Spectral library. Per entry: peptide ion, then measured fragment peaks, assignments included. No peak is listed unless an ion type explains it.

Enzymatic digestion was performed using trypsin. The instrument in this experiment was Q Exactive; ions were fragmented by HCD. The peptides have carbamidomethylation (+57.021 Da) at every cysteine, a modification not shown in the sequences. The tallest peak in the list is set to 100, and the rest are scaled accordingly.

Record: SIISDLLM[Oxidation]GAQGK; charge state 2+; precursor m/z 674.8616
129.10 (I=3) <y1-18>
130.09 (I=2) <y1-17>
147.11 (I=3) <y1>
173.13 (I=100) <a2>
183.11 (I=1) <b2-18>
186.12 (I=3) <y2-18>
199.18 (I=2) <int. II-28>
201.12 (I=70) <b2>
204.13 (I=12) <y2>
227.18 (I=3) <int. II>
261.13 (I=2) <int. LM[Oxidation]>
296.20 (I=3) <b3-18>
298.14 (I=6) <int. ISD-18>
315.17 (I=6) <y3-17>
316.15 (I=16) <int. ISD>
332.19 (I=11) <y3>
342.20 (I=1) <int. DLL>
401.24 (I=5) <b4>
403.23 (I=5) <y4>
404.16 (I=3) <int. M[Oxidation]GAQ>
429.24 (I=7) <int. IISD>
443.22 (I=2) <y5-17>
460.25 (I=25) <y5>
498.25 (I=7) <b5-18>
516.27 (I=4) <b5>
543.29 (I=10) <y6-64>
590.26 (I=1) <y6-17>
607.29 (I=24) <y6>
611.34 (I=3) <b6-18>
629.35 (I=2) <b6>
656.37 (I=11) <y7-64>
720.37 (I=23) <y7>
769.46 (I=7) <y8-64>
833.46 (I=12) <y8>
884.48 (I=8) <y9-64>
948.48 (I=13) <y9>
971.52 (I=31) <y10-64>
1017.50 (I=4) <y10-18>
1035.51 (I=42) <y10>
1084.60 (I=14) <y11-64>
1130.58 (I=2) <y11-18>
1148.59 (I=19) <y11>
Certainty: firm, 99%

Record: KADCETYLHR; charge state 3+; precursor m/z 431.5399
102.06 (I=32) <immonium E>
110.07 (I=23) <immonium H>
133.04 (I=11) <immonium C(cam)>
136.08 (I=100) <immonium Y>
156.59 (I=5) <y2^2>
158.09 (I=4) <y1-17>
175.12 (I=59) <y1>
183.11 (I=4) <b2-17>
213.13 (I=7) <y3^2>
223.16 (I=12) <int. LH-28>
251.15 (I=14) <int. LH>
276.06 (I=10) <int. DC>
290.08 (I=6) <int. CE>
294.17 (I=6) <y2-18>
295.15 (I=10) <y2-17>
298.14 (I=4) <b3-17>
312.18 (I=63) <y2>
315.17 (I=8) <b3>
344.64 (I=4) <b6-17^2>
347.10 (I=8) <int. ADC>
391.13 (I=6) <int. CET>
405.11 (I=5) <int. DCE>
425.26 (I=80) <y3>
458.17 (I=7) <b4-17>
475.20 (I=12) <b4>
571.30 (I=9) <y4-17>
587.21 (I=8) <b5-17>
588.33 (I=62) <y4>
604.24 (I=12) <b5>
671.36 (I=6) <y5-18>
687.28 (I=12) <b6-18>
689.37 (I=37) <y5>
705.29 (I=17) <b6>
800.41 (I=4) <y6-18>
868.35 (I=4) <b7>
Certainty: firm, 99%

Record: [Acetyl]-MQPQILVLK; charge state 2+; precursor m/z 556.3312
101.07 (I=100) <immonium Q>
104.05 (I=33) <immonium M>
129.10 (I=13) <y1-18>
130.09 (I=11) <y1-17>
146.06 (I=54) <a1>
147.11 (I=31) <y1>
174.06 (I=52) <b1>
260.20 (I=23) <y2>
302.12 (I=11) <b2>
326.24 (I=7) <int. ILV>
339.20 (I=44) <int. PQI>
359.27 (I=18) <y3>
405.78 (I=32) <y7^2>
452.29 (I=42) <int. PQIL>
472.35 (I=21) <y4>
551.36 (I=33) <int. PQILV>
585.44 (I=20) <y5>
664.44 (I=9) <int. PQILVL>
696.46 (I=4) <y6-17>
713.49 (I=15) <y6>
810.55 (I=86) <y7>
921.57 (I=11) <y8-17>
Certainty: firm, 99%